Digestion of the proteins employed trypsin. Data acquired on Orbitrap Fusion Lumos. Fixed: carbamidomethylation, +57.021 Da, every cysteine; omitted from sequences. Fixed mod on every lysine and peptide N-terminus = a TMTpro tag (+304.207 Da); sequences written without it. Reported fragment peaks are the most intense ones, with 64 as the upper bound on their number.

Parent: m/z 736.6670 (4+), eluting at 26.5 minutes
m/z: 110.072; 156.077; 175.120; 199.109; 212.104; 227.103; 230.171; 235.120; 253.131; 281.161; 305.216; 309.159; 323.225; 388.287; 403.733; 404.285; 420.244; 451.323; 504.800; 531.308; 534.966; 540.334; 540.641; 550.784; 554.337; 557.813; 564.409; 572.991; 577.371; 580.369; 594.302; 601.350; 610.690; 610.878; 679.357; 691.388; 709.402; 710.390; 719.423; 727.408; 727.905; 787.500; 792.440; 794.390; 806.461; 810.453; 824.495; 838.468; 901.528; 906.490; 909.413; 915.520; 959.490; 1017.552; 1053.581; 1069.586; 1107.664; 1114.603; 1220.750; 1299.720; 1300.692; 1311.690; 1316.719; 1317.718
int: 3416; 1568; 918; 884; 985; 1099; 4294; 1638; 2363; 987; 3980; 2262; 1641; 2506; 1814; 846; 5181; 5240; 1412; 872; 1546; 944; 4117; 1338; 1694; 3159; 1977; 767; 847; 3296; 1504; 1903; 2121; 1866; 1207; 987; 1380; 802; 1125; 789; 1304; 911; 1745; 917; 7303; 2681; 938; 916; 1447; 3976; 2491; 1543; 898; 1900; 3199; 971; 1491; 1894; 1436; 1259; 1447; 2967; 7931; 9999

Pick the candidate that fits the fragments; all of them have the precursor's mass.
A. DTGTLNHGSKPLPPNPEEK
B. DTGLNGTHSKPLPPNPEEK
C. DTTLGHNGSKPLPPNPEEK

Answer: A, DTGTLNHGSKPLPPNPEEK.

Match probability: 99%
Fragment matches:
- y4, 806.461
- y1, 451.323
- b1, 420.244
- b10(3+), 540.641
- whole tag, 305.216
- b6, 906.490
- immonium H, 110.072
- y2, 580.369
- y7(2+), 557.813
- b10(2+), 810.453
- b12(3+), 610.690
- y6, 1017.552
- y7, 1114.603
- y4(2+), 403.733
- b5, 792.440
- b12(2+), 915.520
- b9(2+), 594.302
- y3, 709.402
- b8(2+), 550.784
- b4, 679.357
- PE internal, 227.103
- y3-H2O, 691.388
- PN internal, 212.104
- b15(2+), 1069.586
- PE-CO internal, 199.109
- b11(3+), 572.991